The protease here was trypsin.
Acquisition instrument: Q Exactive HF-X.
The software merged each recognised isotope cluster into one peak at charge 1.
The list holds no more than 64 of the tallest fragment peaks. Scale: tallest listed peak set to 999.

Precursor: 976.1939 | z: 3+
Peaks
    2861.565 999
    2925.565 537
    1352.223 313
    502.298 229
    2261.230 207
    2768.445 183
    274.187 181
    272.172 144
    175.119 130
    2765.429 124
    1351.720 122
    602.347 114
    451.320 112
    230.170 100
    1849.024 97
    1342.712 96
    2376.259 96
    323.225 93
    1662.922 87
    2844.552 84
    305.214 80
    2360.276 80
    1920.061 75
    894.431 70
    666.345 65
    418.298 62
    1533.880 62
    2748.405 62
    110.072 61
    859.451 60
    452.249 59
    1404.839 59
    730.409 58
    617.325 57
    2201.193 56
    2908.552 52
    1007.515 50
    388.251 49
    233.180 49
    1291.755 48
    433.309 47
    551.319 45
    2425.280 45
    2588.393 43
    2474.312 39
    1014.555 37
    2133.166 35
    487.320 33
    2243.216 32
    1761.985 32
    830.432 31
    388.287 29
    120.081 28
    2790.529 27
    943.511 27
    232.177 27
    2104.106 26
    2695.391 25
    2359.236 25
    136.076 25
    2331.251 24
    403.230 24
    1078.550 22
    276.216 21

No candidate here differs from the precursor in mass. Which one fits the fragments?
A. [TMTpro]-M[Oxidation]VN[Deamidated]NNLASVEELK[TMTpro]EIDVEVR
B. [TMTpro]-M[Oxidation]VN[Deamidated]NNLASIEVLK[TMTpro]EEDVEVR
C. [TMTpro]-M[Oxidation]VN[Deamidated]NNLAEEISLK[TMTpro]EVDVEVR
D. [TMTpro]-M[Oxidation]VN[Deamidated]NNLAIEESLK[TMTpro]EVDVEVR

A, which is [TMTpro]-M[Oxidation]VN[Deamidated]NNLASVEELK[TMTpro]EIDVEVR.

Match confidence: 95%
Fragment ions:
mz,ion
175.119,y1
274.187,y2
305.214,whole tag
403.230,y3
452.249,b1
487.320,b2-CH4SO
502.298,y4
551.319,b2
602.347,b3-CH4SO
617.325,y5
666.345,b3
730.409,y6
830.432,b5-CH4SO
859.451,y7
894.431,b5
943.511,b6-CH4SO
1007.515,b6
1014.555,b7-CH4SO
1078.550,b7
1291.755,y8
1404.839,y9
1533.880,y10
1662.922,y11
1761.985,y12
1849.024,y13
1920.061,y14
2133.166,b14-CH4SO
2243.216,y17-H2O
2261.230,y17
2359.236,y18-NH3
2376.259,y18
2425.280,b16